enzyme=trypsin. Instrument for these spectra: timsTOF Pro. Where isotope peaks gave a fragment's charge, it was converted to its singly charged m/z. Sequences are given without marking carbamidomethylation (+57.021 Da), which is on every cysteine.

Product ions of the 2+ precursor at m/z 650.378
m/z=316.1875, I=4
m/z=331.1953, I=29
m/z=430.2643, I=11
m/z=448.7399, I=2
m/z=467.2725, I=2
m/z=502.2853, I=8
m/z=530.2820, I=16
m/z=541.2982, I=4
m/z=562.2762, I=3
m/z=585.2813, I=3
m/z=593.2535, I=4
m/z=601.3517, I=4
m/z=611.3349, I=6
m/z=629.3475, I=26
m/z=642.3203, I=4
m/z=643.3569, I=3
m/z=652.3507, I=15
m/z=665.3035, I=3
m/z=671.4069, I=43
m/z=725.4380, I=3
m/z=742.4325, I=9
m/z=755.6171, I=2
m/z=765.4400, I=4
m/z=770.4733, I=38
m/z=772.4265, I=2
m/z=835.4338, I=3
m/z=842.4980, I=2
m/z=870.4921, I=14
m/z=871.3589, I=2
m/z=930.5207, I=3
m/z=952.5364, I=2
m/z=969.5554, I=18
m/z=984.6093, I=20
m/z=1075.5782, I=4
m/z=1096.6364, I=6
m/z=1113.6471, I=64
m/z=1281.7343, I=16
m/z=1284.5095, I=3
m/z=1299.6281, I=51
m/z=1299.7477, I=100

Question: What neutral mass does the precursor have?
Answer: 1298.741 Da, which is the difference m/z − 1.00728 multiplied by 2.

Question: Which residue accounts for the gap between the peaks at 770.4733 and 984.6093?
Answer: Gap 214.1360: lysine (K) with hydroxyisobutyrylation, residue mass 214.1317.

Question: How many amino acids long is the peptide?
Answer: Peptide length = 11 residues.

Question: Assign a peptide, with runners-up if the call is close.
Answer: SVEK(+86.04)VIQVPSK
ID confidence: probable

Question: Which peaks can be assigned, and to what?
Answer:
331.1953,y3
430.2643,y4
502.2853,a4
530.2820,b4
541.2982,y5-NH3
601.3517,a5
611.3349,b5-H2O
629.3475,b5
671.4069,y6
742.4325,b6
770.4733,y7
842.4980,a7
870.4921,b7
952.5364,b8-NH3
969.5554,b8
984.6093,y8
1113.6471,y9
1299.7477,precursor

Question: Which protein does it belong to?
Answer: Selenium-binding protein 2 (Selenbp2, Q63836), residues 286 to 296 (shared; other genes: 1).

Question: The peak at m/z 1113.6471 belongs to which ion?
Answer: Identity of m/z 1113.6471: y9 - the last 9 residues (EKVIQVPSK), charge 1+.

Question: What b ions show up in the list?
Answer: b4, b5, b6, b7 and b8.

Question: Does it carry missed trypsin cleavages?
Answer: No, none.